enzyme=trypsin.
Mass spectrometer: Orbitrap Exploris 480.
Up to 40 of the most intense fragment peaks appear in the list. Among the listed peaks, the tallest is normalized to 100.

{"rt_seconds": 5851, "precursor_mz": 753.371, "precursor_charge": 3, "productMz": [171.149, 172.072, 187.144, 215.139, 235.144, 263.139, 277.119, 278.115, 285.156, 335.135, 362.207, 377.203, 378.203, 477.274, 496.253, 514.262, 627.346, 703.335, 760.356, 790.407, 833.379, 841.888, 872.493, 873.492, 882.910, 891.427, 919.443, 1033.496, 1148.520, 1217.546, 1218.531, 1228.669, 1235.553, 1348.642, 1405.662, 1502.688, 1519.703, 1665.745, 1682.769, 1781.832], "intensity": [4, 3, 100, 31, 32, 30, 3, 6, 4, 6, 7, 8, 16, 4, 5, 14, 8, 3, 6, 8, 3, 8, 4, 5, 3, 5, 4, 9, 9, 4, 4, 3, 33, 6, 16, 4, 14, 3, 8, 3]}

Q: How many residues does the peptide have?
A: Peptide length = 19 residues.

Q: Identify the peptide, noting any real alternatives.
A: TIYVVYNGLSDNEYLHTEK (99%)

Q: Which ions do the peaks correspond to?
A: 172.072 [internal-NG], 187.144 [a2], 215.139 [b2], 235.144 [internal-YV-28], 263.139 [internal-YV], 278.115 [internal-YN], 285.156 [internal-NGL], 335.135 [internal-YNG], 362.207 [internal-YVV], 377.203 [y3], 378.203 [b3], 477.274 [b4], 496.253 [y4-18], 514.262 [y4], 627.346 [y5], 703.335 [y12^2], 760.356 [y13^2], 790.407 [y6], 833.379 [y14-17^2], 841.888 [y14^2], 882.910 [y15-17^2], 891.427 [y15^2], 1033.496 [y8], 1148.520 [y9], 1217.546 [y10-18], 1218.531 [y10-17], 1235.553 [y10], 1348.642 [y11], 1405.662 [y12], 1502.688 [y13-17], 1519.703 [y13], 1665.745 [y14-17], 1682.769 [y14], 1781.832 [y15]

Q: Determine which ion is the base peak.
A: The ion a2 accounts for m/z 187.144: the first 2 residues (TI), charge 1+, minus CO.

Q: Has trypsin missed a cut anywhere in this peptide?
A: None.

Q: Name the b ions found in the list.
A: b2, b3 and b4.